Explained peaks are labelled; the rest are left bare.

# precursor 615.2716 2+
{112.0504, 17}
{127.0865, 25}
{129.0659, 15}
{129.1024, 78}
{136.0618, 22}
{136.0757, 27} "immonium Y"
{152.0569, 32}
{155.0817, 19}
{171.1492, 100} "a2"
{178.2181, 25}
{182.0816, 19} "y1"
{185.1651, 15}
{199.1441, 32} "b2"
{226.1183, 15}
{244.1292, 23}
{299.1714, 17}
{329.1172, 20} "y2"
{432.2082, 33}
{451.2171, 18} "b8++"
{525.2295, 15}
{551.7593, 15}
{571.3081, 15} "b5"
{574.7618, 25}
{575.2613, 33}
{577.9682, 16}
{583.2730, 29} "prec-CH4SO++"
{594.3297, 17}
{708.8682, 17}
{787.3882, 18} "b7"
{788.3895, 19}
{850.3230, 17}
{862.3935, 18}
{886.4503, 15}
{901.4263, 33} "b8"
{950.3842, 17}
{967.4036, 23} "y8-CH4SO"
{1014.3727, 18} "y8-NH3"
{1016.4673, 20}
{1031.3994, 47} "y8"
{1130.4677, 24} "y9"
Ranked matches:
- VVDKETDNM[+15.9949]Y (99%)
PTMs: oxidation on M9; Molecular formula: C51H80N12O21S; Precursor error: +0.4 ppm; Stretches of unproven order: D3-E5, T6-D7

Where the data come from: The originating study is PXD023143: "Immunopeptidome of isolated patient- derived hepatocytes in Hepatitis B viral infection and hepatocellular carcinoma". Sample source (organism): Homo sapiens. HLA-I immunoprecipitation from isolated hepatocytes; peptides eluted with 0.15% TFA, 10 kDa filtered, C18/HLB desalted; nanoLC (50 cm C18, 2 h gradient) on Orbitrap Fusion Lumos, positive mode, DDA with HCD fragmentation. Recorded for this sample: extract: HLA-I bound peptides (immunoprecipitation). Which protease was used? None; the peptides were measured undigested. Instrument: Orbitrap Fusion Lumos, HCD.